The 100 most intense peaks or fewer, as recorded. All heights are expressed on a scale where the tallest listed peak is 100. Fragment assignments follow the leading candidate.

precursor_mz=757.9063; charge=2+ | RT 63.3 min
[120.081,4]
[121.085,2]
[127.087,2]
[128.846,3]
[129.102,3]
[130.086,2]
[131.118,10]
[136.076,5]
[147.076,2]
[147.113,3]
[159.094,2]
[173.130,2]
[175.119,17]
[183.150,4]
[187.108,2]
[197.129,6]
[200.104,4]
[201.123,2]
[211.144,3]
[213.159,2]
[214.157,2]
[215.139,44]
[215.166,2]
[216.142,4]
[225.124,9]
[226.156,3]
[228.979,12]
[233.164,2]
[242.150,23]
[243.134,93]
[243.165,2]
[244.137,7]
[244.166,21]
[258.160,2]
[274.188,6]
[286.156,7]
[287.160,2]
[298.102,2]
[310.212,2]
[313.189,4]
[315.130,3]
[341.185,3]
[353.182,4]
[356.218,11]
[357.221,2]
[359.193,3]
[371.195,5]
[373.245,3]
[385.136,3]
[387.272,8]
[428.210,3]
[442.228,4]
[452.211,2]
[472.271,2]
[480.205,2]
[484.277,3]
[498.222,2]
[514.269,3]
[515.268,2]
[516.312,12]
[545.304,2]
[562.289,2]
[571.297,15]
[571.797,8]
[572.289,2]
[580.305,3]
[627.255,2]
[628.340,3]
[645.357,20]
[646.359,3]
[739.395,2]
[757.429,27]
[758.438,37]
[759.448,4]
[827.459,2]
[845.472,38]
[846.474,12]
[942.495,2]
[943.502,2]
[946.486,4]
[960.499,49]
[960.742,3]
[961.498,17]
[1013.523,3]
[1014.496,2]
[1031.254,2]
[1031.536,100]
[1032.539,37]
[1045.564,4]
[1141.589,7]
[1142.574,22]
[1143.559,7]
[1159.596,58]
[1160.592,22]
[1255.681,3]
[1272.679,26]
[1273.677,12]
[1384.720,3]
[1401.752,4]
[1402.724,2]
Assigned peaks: y9 at 1031.54 | b2 at 243.13 | y10 at 1159.60 | y8 at 960.50 | a2 at 215.14 | y7 at 845.47 | y9 iso1 at 1032.54 | y11 at 1272.68 | int IQ at 242.15 | y10-NH3 at 1142.57 | y10 iso1 at 1160.59 | y5 at 645.36 | y8 iso1 at 961.50 | y1 at 175.12 | y10-H2O²⁺ at 571.30 | y11 iso1 at 1273.68 | y4 at 516.31 | y7 iso1 at 846.47 | b3 at 356.22 | b2-H2O at 225.12 | y10-H2O²⁺ iso1 at 571.80 | y3 at 387.27 | b2 iso1 at 244.14 | y10-H2O at 1141.59 | y2 at 274.19 | int EIQ at 371.20 | int EIQ-H2O at 353.18 | int EIQA at 442.23 | a2 iso1 at 216.14 | int QA at 200.10 | int IQA at 313.19 | y9-H2O at 1013.52 | int QAD at 315.13 | b4 at 484.28 | y10²⁺ at 580.31 | y5 iso1 at 646.36 | y8-H2O at 942.50 | int SL-CO at 173.13 | b3 iso1 at 357.22 | int IQ-CO at 214.16 | y8-H2O iso1 at 943.50 | y7-H2O at 827.46 | int IV at 213.16 | int SL at 201.12
Peptide: IEIQADSLEEIVR
Posterior probability: 99%
Modified residues: none; Chemical formula: C65H111N17O24; Theoretical neutral mass: 1513.7988 Da; Precursor mass error: -0.5 ppm; Explained intensity: 74%; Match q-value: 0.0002; Measured neutral mass: 1513.798 Da

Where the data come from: Sample conditions: organism: Metallosphaera javensis; material: whole cells; treatment: none (host monoculture). The proteins were cleaved with trypsin. These are HCD spectra acquired on Orbitrap Exploris 480.